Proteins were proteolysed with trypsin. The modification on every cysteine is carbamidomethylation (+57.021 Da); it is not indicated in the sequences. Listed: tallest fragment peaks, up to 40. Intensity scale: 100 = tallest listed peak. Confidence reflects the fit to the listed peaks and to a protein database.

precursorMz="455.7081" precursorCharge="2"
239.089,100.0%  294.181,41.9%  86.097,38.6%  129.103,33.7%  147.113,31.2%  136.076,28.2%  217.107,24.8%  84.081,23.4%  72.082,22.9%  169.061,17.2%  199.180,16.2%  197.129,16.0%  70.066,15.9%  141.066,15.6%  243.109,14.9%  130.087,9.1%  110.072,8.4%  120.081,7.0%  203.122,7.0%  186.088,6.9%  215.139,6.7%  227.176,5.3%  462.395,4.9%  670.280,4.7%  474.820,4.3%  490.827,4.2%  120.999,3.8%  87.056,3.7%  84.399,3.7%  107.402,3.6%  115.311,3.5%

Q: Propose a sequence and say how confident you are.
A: {"ANGCVDFK": 0.95}

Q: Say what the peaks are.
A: 72.082 = V immonium, 84.081 = K-NH3 immonium, 87.056 = N immonium, 120.081 = F immonium, 129.103 = y1-H2O, 130.087 = y1-NH3, 147.113 = y1, 169.061 = b2-NH3, 186.088 = b2, 243.109 = b3, 294.181 = y2

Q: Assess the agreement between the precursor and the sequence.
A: Compared with the calculated m/z (455.7080), the error amounts to +0.2 ppm.